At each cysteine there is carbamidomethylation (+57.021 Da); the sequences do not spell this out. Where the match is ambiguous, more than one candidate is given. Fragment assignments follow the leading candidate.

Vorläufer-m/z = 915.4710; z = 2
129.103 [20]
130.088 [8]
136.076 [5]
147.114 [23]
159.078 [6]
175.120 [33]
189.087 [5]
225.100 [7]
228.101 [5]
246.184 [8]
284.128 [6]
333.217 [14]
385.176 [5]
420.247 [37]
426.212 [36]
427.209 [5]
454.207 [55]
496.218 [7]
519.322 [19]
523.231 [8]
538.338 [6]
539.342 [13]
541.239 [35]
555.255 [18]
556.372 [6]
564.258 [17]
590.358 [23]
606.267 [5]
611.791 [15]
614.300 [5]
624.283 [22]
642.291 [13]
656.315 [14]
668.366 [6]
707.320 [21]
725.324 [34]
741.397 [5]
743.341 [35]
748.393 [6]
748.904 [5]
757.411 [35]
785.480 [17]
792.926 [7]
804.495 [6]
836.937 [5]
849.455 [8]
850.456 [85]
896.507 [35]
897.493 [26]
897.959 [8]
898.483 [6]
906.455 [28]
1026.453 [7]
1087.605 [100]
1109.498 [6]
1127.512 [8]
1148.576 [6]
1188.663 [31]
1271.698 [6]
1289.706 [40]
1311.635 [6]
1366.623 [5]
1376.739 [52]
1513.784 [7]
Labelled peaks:
147.11	y1
246.18	y2
333.22	y3
420.25	y4
519.32	y5
590.36	y6
804.50	y8
1087.61	y11
1188.66	y12
1289.71	y13
1376.74	y14
1513.78	y15
757.41	y15²⁺
792.93	y16²⁺
159.08	b2
454.21	b5
541.24	b6
642.29	b7
743.34	b8
1026.45	b11
1127.51	b12
564.26	b12²⁺
1311.64	b14
656.32	b14²⁺
129.10	y1-H2O
130.09	y1-NH3
1271.70	y13-H2O
748.39	y15-H2O²⁺
748.90	y15-NH3²⁺
228.10	b3-H2O
523.23	b6-H2O
624.28	b7-H2O
725.32	b8-H2O
1109.50	b12-H2O
555.26	b12-H2O²⁺
611.79	b13-H2O²⁺
426.21	a5
614.30	a7
906.46	p-H2O²⁺
189.09	internal-ST
225.10	internal-HS
284.13	internal-PGE
385.18	internal-TPGE
Candidate: SASAHSTTPGETIAVSSVK
Conf.: confident
Chemical formula: C76H128N22O30; Calculated monoisotopic mass: 1828.9167 Da; Bonds covered: 15 of 18; Order not shown by the fragments: S1-A2, P9-E11

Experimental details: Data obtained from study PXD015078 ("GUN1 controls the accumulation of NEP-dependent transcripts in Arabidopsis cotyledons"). The sample material stems from Arabidopsis thaliana. Conditions of this sample: strain: Col-0; genotype: wild type; material: seedlings (cotyledons); treatment: lincomycin; time: 6 days after sowing; extract: soluble protein fraction. The sample was digested using trypsin. Mass spectrometer: Q Exactive.